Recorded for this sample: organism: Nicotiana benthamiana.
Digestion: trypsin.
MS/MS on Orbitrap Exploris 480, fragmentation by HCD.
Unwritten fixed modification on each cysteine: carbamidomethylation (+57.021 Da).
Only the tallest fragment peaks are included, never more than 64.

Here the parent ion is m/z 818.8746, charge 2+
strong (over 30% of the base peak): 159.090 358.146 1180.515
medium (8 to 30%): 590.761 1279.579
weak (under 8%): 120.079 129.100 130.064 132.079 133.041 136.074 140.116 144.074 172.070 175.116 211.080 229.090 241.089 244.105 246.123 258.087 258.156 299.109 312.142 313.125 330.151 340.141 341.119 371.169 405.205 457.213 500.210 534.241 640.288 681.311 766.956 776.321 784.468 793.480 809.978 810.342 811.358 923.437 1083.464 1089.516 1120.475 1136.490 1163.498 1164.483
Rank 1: NGWVPCLEFETER
Posterior probability: 0.99
Precursor error: -0.3 ppm; Backbone bonds with an ion: 10 of 12; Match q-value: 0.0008; Precursor neutral mass: 1635.735 Da
Fragment assignments:
- 1180.52: y9+
- 358.15: b3+
- 159.09: immonium W
- 1279.58: y10+
- 590.76: y9++
- 923.44: y7+
- 341.12: b3-NH3+
- 681.31: y5+
- 330.15: a3+
- 457.21: b4+
- 1083.46: y8+
- 810.34: y6+
- 175.12: y1+
- 172.07: b2+
- 258.09: int. PC
- 405.21: y3+
- 1163.50: y9-NH3+
- 120.08: immonium F
- 244.11: int. GW
- 340.14: b3-H2O+
- 500.21: int. PCLE
- 371.17: int. PCL
- 776.32: int. PCLEFE
- 534.24: y4+
- 640.29: y10++
- 133.04: immonium C(cam)
- 144.07: a2+